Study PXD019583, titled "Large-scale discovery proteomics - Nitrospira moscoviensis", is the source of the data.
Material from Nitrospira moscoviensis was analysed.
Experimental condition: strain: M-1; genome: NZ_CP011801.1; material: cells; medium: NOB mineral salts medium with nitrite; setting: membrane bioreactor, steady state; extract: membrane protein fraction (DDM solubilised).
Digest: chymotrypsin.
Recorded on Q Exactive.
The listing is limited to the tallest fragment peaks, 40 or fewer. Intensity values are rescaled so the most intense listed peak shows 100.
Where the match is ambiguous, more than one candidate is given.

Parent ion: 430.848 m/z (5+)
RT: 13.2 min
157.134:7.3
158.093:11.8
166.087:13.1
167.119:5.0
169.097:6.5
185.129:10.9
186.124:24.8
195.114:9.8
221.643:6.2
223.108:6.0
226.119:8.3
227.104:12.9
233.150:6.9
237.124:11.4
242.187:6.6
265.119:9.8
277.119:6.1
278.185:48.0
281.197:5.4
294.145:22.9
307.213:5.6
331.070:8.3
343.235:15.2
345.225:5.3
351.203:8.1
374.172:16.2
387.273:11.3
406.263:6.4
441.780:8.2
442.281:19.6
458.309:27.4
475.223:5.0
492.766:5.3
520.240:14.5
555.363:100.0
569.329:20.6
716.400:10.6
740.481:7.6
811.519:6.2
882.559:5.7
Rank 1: NALKVNQEENKAAGKPAVRL (highly likely, 90%)
Formula: C92H160N30O29; Theoretical neutral mass: 2149.1967 Da; Cleavages seen: 6 of 19; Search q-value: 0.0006; From protein: ATP synthase subunit beta (atpD, A0A0K2G7Z8); Protein positions: 28-47; Residues whose order the peaks leave open: N1-K11, G14-K15, V18-L20
Peak annotations: int AL-CO (157.134); a2 (158.093); int PA (169.097); int AL (185.129); int GK (186.124); int LK (242.187); y5^2+ (278.185); y3 (387.273); y8^2+ (406.263); y9^2+ (441.780); y4 (458.309); y5 (555.363); y7 (740.481); y8 (811.519); y9 (882.559)